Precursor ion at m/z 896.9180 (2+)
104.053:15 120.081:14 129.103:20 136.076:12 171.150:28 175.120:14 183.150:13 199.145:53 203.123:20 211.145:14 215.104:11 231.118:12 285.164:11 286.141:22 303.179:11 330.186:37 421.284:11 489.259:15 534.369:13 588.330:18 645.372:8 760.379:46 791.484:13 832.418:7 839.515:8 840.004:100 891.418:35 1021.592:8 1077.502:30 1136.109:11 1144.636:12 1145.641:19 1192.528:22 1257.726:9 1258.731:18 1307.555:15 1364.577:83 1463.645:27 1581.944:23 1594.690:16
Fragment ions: 175.120 = y1; 303.179 = y3; 489.259 = y4; 588.330 = y5; 760.379 = y7; 891.418 = y8; 1077.502 = y9; 1192.528 = y10; 1307.555 = y11; 1364.577 = y12; 1463.645 = y13; 1594.690 = y14; 199.145 = b2; 330.186 = b3; 171.150 = a2; 203.123 = int(VM-CO); 215.104 = int(DV); 231.118 = int(VM); 104.053 = Imm-M
Candidate: VVMVGDDWMGDVWGAR
Estimated confidence: secure, 99%
Modifications: none; Elemental formula: C79H117N21O23S2; Monoisotopic mass: 1791.8073 Da; Error: +7.9 ppm; Matched intensity: 58%; Organism: Nitratidesulfovibrio vulgaris; Measured neutral mass: 1791.821 Da; Order not fixed by the main ion series: G10-D11, G14-A15
Likely also present: IPPLILGTILDKVNER, charge 2, m/z 896.05; its peaks: 211.145 = b2; 421.284 = b4; 534.369 = b5; 645.372 = y5; 1144.636 = y10; 1257.726 = y11

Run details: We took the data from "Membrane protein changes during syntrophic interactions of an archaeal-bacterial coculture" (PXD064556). Species in the dataset: Nitratidesulfovibrio vulgaris str. Hildenborough and Methanococcus maripaludis S2. Experimental condition: material: whole cells; medium: CCMA medium, anaerobic, 37 °C; time: stationary phase. The enzyme used for digestion was trypsin. Instrument: Orbitrap Exploris 480, HCD.